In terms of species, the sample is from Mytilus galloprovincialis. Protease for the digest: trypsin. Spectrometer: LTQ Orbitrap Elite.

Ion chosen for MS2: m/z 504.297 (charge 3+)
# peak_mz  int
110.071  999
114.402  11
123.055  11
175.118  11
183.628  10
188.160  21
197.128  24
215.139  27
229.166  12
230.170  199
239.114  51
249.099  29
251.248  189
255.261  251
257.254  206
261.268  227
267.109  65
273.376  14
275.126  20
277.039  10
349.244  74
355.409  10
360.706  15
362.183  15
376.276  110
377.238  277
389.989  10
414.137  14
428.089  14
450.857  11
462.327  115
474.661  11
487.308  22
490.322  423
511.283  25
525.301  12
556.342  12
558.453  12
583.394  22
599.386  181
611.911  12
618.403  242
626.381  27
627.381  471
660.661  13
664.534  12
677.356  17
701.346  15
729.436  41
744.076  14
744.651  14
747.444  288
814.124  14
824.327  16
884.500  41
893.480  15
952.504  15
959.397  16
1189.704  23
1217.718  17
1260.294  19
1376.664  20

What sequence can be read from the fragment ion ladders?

With m/z 504.297 and charge 3+, the precursor has a neutral mass of 1509.869 Da.

y ions: C-terminus first, starting mass water plus a proton (19.018):
y1 376.276: +357.258 = K(+229.16)
y3 618.403: +242.127 = a mass that would fit E + L/I
y4 747.444: +129.041 = E
y5 884.500: +137.056 = H
From the last y ion to the intact peptide (MH+): 626.38 = an unassigned stretch

b-ion ladder, read starting at the N-terminus, from a single proton (1.007):
b1 377.238: +376.231 = F with the terminal +229.16
b2 490.322: +113.084 = L/I
b3 627.381: +137.059 = H
b5 893.480: +266.099 = a mass that would fit E + H
From the final b ion to the full peptide (MH+, water subtracted): 599.39 = an unassigned stretch

Putting the steps together: (tmt)-FLHHE[242.127]K(tmt). This is not a full sequence. Mass does not tell L from I, so L stands for either.

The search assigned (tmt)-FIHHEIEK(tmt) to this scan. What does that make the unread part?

Gap 242.127 -> IE (242.127)
The peptide's calculated mass is 1509.871 Da.

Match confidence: 0.99
Labelled peaks: {"immonium H": 110.071, "whole tag": 230.170, "int HE-CO": 239.114, "int HE-H2O": 249.099, "int HE": 267.109, "int HH": 275.126, "a1": 349.244, "y1": 376.276, "b1": 377.238, "a2": 462.327, "y2-H2O": 487.308, "b2": 490.322, "y6^2+": 511.283, "a3": 599.386, "y3": 618.403, "b3": 627.381, "y4-H2O": 729.436, "y4": 747.444, "y5": 884.500, "b5": 893.480}